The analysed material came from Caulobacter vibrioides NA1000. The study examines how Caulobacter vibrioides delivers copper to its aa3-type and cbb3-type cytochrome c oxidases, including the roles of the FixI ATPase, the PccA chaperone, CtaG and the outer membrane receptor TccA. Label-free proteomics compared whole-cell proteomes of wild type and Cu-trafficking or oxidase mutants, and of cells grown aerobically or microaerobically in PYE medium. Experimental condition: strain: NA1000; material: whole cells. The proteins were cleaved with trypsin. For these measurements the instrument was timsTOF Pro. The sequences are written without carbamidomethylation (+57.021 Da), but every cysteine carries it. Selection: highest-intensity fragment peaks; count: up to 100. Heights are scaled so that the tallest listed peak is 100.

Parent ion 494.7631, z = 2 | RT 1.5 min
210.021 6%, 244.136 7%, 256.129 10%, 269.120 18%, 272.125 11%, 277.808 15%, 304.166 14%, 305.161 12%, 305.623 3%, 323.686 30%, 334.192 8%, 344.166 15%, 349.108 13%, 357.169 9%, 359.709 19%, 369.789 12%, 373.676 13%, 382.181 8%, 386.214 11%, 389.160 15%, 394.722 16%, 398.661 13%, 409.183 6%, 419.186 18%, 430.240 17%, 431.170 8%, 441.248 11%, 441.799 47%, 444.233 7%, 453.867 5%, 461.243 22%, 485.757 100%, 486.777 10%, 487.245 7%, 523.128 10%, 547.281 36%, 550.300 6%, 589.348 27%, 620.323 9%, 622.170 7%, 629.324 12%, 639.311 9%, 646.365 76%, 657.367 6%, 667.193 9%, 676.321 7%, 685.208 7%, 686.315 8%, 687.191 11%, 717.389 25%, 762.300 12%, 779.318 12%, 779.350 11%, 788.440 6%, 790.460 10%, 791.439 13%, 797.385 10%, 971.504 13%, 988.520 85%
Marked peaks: y4 461.24 | y5 +K 589.35 | y6 +G 646.37 | y6++ 323.69 | y7 +A 717.39 | y8 +A 788.44 | y8++ 394.72 | y9++ +A 430.24 | b3 +EAA 272.13 | y6-NH3 629.32 | y8-NH3++ 386.21 | b6-NH3++ 256.13 | b7-NH3 639.31 | b9-NH3 797.39 | p-H2O++ 485.76 | p 988.52
Call: EAAAGKQTGR
How sure: near certain
Close rivals: -
Precursor error: +1.9 ppm | Share of listed intensity explained: 48% | Cleavages seen: 6 of 9 | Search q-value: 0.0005 | From protein: Ribonuclease PH (rph, B8GXP2) | Organism: Caulobacter vibrioides | Order taken from the database: Q7-R10